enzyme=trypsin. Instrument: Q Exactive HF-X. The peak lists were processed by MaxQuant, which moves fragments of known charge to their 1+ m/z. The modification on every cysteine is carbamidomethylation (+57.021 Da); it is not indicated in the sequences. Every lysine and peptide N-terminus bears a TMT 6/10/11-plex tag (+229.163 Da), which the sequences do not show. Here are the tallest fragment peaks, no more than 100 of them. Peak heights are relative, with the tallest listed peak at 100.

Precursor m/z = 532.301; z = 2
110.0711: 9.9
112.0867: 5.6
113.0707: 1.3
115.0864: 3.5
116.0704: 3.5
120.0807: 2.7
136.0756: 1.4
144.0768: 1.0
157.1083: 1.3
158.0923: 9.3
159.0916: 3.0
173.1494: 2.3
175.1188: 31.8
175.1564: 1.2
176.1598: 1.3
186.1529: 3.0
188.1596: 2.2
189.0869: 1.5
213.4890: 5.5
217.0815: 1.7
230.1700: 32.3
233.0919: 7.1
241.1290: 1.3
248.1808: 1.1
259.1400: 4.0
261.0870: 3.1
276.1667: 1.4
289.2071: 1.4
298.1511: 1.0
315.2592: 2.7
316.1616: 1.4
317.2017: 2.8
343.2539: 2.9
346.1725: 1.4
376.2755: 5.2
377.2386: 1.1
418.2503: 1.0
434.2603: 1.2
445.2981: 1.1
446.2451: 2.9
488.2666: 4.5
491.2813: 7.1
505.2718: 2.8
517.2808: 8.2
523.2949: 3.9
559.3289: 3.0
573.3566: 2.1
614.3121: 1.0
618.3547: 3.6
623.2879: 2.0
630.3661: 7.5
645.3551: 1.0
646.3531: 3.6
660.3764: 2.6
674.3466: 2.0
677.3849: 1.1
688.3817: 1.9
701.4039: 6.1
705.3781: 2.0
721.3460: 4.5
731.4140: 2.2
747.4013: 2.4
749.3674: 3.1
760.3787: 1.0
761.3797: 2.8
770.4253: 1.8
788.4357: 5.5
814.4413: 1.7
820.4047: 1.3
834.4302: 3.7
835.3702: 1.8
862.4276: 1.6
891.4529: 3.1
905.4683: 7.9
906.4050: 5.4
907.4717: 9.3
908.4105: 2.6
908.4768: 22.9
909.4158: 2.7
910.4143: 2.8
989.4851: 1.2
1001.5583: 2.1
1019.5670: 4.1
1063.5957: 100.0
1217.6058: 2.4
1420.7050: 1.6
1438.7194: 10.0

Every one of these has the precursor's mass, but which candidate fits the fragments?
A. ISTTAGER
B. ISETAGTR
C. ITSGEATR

B.

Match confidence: 0.95
Ion assignments: 112.0867 R-17 immonium; 157.1083 y1-18; 158.0923 y1-17; 175.1188 y1; 230.1700 whole tag; 259.1400 y2-17; 276.1667 y2; 315.2592 a1; 316.1616 y3-17; 343.2539 b1; 505.2718 y5; 523.2949 prec-18(2+); 559.3289 b3; 660.3764 b4; 721.3460 y7; 731.4140 b5; 770.4253 b6-18; 788.4357 b6; 1063.5957 prec